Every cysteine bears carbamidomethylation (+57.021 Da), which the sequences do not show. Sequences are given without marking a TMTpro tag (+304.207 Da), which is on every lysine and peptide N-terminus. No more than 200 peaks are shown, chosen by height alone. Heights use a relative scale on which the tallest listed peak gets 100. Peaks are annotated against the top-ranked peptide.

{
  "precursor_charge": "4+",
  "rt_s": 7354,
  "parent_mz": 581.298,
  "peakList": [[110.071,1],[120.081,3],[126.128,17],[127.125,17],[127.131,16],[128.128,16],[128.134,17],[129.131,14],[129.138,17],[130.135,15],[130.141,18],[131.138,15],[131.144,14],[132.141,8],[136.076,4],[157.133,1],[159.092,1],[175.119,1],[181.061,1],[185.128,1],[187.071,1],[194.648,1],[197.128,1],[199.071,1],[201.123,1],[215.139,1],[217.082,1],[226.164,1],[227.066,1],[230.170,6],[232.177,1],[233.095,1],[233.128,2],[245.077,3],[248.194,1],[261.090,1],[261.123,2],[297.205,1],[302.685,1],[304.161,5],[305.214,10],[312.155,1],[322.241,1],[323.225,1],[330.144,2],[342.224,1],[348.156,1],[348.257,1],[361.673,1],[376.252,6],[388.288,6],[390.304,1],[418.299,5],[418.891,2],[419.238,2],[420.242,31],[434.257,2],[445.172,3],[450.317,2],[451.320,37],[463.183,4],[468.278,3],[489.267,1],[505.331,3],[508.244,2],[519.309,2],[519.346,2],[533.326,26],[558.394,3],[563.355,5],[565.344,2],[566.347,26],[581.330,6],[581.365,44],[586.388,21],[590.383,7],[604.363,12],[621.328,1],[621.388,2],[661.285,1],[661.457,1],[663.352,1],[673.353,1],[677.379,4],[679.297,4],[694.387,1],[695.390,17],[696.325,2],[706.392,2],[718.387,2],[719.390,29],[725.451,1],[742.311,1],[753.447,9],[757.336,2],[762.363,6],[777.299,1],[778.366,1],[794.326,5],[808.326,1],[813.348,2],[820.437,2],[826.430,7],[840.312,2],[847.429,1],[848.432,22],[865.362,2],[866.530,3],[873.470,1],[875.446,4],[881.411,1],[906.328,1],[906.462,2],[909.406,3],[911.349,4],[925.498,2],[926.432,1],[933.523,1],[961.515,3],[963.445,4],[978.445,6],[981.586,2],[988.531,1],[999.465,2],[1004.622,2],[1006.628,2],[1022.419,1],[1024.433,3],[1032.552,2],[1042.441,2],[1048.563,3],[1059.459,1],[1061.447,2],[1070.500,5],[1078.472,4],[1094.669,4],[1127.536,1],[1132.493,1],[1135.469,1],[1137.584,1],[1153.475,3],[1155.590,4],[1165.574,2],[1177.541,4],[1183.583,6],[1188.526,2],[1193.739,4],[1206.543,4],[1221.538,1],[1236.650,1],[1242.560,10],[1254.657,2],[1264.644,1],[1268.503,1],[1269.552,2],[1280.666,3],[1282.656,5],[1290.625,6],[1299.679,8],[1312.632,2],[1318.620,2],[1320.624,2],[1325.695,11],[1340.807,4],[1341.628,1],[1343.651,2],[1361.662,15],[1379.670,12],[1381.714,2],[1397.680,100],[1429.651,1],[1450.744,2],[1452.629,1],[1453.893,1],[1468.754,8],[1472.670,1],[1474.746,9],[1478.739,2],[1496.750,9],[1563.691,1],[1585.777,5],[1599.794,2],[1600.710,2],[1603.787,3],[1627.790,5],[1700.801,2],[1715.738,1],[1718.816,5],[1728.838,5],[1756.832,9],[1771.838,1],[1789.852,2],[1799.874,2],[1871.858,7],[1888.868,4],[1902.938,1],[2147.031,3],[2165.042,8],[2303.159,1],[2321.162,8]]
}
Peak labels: 1397.680: b10+, 451.320: y1+, 420.242: b1+, 719.390: b4+, 566.347: y2+, 533.326: b2+, 848.432: b5+, 130.141: reporter, 127.125: reporter, 129.138: reporter, 695.390: y3+, 126.128: reporter, 128.134: reporter, 128.128: reporter, 127.131: reporter, 1361.662: y9+, 130.135: reporter, 131.138: reporter, 131.144: reporter, 129.131: reporter, 1379.670: b10-H2O+, 604.363: b3+, 305.214: intact tag, 1756.832: b13+, 1474.746: y10+, 1496.750: b11+, 132.141: reporter, 1468.754: a11+, 1871.858: b14+, 826.430: y4+, 1290.625: y8+, 1728.838: a13+, 1585.777: y11-H2O+, 1718.816: y12+, 1627.790: b12+, 677.379: y3-H2O+, 1177.541: y7+, 1078.472: y6+, 1603.787: y11+, 505.331: a2+, 245.077: internal DE, 961.515: b6+, 1789.852: y13+, 820.437: a5+, 1032.552: b7+, 1343.651: y9-H2O+, 925.498: y5+, 1599.794: a12+, 1478.739: b11-H2O+, 1061.447: y6-NH3+, 1700.801: y12-H2O+, 261.090: internal ME, 233.095: internal ME-CO, 185.128: internal LA, 226.164: y1++, 187.071: internal AD, 157.133: internal LA-CO, 227.066: internal DE-H2O, 217.082: internal DE-CO, 1902.938: y14+, 933.523: a6+, 1771.838: y13-H2O+
Match: DLADELALVDVMEDK plus a calcium ion in place of two protons (+37.947 Da), site not determined - 0.90
Protein: L-lactate dehydrogenase A chain (Ldha, P06151)
Position in protein: 43-57
Neutral mass: 2321.163 Da

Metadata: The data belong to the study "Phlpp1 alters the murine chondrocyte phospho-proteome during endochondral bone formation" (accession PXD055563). The sample was sourced from Mus musculus. Sample details: material: chondrocytes; extract: total protein (unenriched); fraction: 05. Enzyme: trypsin. The mass spectrometer was Orbitrap Fusion Lumos.